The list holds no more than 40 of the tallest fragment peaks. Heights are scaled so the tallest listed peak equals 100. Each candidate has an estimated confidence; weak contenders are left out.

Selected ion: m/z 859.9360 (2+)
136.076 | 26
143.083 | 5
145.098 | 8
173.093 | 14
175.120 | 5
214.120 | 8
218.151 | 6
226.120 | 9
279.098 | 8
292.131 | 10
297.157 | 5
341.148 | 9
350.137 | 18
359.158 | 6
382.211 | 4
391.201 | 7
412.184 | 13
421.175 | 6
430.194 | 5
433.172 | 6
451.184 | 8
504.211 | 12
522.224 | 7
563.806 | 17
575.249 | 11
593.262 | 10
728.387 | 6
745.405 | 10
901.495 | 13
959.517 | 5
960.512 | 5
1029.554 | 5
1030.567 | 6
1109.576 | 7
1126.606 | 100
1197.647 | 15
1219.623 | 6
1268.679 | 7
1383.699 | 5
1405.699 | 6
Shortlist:
#1 TAYDAAPQGVNNWLAK (near certain, 99%)
Formula: C77H115N21O24 | Calculated monoisotopic mass: 1717.8424 Da | Error: +8.8 ppm | Explained intensity: 80% | Protein: NIF3-like protein 1 (NIF3L1, Q9GZT8) | Precursor neutral mass: 1717.857 Da | Stretches of unproven order: T1-A2, G9-V10, N11-L14, A15-K16
Peak labels:
136.076,immonium Y
143.083,int AA
145.098,a2
173.093,b2
214.120,int VN
218.151,y2
226.120,int PQ
279.098,int YD
297.157,int APQ
350.137,int AYD
382.211,int PQGV
421.175,int AYDA
433.172,b4-H2O
451.184,b4
504.211,b5-H2O
522.224,b5
563.806,y10^2
575.249,b6-H2O
593.262,b6
745.405,y6
901.495,y8
1029.554,y9
1109.576,y10-NH3
1126.606,y10
1197.647,y11
1268.679,y12
1383.699,y13

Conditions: Sample source (organism): Homo sapiens. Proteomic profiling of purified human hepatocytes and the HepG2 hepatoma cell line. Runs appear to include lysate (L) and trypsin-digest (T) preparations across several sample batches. The data were collected using HCD fragmentation.